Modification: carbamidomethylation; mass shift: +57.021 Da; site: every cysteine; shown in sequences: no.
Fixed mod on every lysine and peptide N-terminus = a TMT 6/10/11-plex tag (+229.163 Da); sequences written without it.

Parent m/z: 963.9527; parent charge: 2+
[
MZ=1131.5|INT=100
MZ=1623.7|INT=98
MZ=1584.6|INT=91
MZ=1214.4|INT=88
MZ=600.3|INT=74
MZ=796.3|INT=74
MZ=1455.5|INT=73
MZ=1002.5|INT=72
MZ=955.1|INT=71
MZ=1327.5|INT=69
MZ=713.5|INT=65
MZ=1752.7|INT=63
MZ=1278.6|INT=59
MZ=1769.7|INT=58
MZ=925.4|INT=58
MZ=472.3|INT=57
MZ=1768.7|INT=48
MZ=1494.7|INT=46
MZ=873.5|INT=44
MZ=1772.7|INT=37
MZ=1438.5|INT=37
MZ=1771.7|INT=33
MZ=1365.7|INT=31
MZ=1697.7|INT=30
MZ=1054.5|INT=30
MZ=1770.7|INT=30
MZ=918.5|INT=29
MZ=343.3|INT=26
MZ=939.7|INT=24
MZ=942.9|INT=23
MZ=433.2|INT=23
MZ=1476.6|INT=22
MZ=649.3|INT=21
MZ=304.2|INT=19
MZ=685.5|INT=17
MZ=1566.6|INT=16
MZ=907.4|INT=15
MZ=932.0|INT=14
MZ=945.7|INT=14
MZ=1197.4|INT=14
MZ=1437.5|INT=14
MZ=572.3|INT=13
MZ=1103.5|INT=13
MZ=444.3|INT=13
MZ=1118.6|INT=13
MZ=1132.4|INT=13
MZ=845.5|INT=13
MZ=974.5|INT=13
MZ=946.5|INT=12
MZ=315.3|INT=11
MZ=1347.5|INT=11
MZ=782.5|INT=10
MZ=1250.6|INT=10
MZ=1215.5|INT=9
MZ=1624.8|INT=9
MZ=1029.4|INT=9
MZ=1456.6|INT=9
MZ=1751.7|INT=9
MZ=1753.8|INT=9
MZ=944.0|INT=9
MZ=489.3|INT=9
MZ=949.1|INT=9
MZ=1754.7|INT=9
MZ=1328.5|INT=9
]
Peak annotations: 304.2 is y2 | 433.2 is y3 | 649.3 is y5 | 796.3 is y6 | 925.4 is y7 | 1054.5 is y8 | 1214.4 is y9 | 1327.5 is y10 | 1455.5 is y11 | 1584.6 is y12 | 343.3 is b1 | 472.3 is b2 | 600.3 is b3 | 713.5 is b4 | 873.5 is b5 | 1002.5 is b6 | 1131.5 is b7 | 1278.6 is b8 | 1365.7 is b9 | 1494.7 is b10 | 1623.7 is b11 | 1752.7 is b12 | 907.4 is y7-H2O | 1197.4 is y9-NH3 | 1437.5 is y11-H2O | 1566.6 is y12-H2O | 1476.6 is b10-H2O | 315.3 is a1 | 444.3 is a2 | 572.3 is a3 | 685.5 is a4 | 845.5 is a5 | 974.5 is a6 | 1250.6 is a8 | 955.1 is precursor-H2O(2+) | 1132.4 is b7 iso1 | 1215.5 is y9 iso1 | 1328.5 is y10 iso1 | 1456.6 is y11 iso1 | 1624.8 is b11 iso1 | 1753.8 is b12 iso1
Peptide matches:
#1 LEQLCEEFSEEER, 0.99
Formula: C78[13C]4H128N19[15N]O31S
Error: +1.5 ppm
Cleavages seen: 12 of 12
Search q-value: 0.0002
Source protein: Gametogenetin-binding protein 2 (GGNBP2, Q9H3C7)
Protein positions: 352-364
Measured neutral mass: 1925.891 Da
Order not fixed by the main ion series: none

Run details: Material from Homo sapiens was analysed. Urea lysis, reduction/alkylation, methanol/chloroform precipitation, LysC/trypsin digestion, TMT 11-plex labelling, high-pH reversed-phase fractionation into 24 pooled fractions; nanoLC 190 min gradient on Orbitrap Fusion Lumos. Recorded for this sample: run type: fraction series; strain: Jurkat; material: cells; health: T-cell acute lymphoblastic leukemia cell line; time: 4 hours; tmt channels: vehicle (DMSO) x3, ALV1 1 µM, ALV2 1 µM; fraction: 4. The digest was prepared with trypsin. Precursors were fragmented using CID; instrument: Orbitrap Fusion Lumos. Fragments were measured at unit resolution, so match them within 0.5 m/z.